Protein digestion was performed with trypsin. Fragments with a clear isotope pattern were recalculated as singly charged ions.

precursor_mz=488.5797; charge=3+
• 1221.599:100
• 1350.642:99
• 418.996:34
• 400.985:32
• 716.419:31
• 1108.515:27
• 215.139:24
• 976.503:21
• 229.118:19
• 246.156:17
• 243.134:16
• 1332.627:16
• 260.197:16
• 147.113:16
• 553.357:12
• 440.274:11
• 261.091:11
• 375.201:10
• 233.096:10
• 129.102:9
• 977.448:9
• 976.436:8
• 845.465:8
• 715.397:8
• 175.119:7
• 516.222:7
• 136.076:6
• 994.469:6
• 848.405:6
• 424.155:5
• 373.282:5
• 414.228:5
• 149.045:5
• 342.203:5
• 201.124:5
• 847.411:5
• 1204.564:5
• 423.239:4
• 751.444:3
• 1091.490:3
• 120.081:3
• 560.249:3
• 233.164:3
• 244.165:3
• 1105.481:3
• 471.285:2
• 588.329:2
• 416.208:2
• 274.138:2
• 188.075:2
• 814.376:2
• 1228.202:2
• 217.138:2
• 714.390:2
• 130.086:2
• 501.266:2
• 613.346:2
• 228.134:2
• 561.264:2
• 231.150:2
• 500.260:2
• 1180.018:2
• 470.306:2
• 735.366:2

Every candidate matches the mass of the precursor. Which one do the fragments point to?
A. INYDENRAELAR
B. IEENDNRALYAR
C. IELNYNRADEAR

IELNYNRADEAR, option C.

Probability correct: 99%
Labelled peaks: [(175.119, "y1"), (246.156, "y2"), (375.201, "y3"), (561.264, "y5"), (416.208, "y7++"), (994.469, "y8"), (1108.515, "y9"), (1221.599, "y10"), (1350.642, "y11"), (243.134, "b2"), (814.376, "y7-NH3"), (977.448, "y8-NH3"), (1091.490, "y9-NH3"), (1204.564, "y10-NH3"), (1332.627, "y11-H2O"), (215.139, "a2"), (228.134, "int. LN"), (136.076, "Imm-Y")]